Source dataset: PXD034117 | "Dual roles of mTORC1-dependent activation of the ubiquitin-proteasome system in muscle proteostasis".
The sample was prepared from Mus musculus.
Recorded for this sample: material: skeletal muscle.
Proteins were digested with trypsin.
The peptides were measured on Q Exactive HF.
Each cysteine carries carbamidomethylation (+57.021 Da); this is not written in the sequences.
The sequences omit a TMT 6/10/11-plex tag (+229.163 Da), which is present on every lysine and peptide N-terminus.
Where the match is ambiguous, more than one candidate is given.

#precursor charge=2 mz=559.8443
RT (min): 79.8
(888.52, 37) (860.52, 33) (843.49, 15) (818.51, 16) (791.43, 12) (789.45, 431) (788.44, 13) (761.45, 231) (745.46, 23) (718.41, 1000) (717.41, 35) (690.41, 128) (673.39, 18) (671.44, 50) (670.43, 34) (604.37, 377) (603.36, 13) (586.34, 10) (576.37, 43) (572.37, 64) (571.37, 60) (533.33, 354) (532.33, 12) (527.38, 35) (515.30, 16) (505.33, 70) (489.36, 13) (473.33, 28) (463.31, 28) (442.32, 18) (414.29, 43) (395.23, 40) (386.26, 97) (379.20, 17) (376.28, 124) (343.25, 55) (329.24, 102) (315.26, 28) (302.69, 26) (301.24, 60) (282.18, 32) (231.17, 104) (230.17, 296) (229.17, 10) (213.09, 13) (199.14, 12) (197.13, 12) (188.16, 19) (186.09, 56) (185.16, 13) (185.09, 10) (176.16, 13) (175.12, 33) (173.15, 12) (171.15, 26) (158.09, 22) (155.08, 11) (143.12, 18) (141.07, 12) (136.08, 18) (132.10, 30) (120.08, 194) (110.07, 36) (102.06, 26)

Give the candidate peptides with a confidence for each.
1) VGFANAVVL (confidence 99%)

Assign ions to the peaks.
* 120.08 = F immonium
* 132.10 = y(1)
* 158.09 = internal AN-CO
* 171.15 = internal VV-CO
* 186.09 = internal AN
* 199.14 = internal VV
* 230.17 = intact tag
* 231.17 = y(2)
* 301.24 = a(1)
* 329.24 = b(1)
* 386.26 = b(2)
* 505.33 = a(3)
* 533.33 = b(3)
* 576.37 = a(4)
* 604.37 = b(4)
* 690.41 = a(5)
* 718.41 = b(5)
* 761.45 = a(6)
* 789.45 = b(6)
* 860.52 = a(7)
* 888.52 = b(7)

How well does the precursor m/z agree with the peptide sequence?
The calculated m/z is 559.8422, so the error is +3.8 ppm.